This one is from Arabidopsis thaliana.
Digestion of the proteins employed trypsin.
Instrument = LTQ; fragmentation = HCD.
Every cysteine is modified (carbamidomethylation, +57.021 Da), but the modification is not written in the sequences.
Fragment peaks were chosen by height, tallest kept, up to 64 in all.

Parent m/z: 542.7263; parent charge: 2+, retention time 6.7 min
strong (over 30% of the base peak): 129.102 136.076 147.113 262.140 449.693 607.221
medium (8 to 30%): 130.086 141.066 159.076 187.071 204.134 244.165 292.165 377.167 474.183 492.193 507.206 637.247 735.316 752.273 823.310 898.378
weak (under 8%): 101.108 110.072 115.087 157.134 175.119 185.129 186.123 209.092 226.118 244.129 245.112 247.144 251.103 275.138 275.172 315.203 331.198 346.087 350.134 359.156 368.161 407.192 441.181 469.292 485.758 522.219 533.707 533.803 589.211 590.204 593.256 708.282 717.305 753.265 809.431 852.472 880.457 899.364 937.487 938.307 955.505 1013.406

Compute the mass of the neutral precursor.
It is 1083.438 Da, since (m/z − 1.00728) × 2 gives that value.

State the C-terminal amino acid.
K, that is, lysine.

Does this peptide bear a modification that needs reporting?
Yes. Modification entry: oxidation on M3.

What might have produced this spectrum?
* KTM(ox)TDDDDK | high

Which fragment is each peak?
147.113 (y1); 262.140 (y2); 377.167 (y3); 492.193 (y4); 607.221 (y5); 593.256 (b5); 708.282 (b6); 823.310 (b7); 129.102 (y1-18); 130.086 (y1-17); 244.129 (y2-18); 245.112 (y2-17); 359.156 (y3-18); 474.183 (y4-18); 589.211 (y5-18); 101.108 (a1); 346.087 (DDD internal)

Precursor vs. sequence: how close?
Theory gives m/z 542.7268; the error is then -0.9 ppm.

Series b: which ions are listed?
b5, b6 and b7.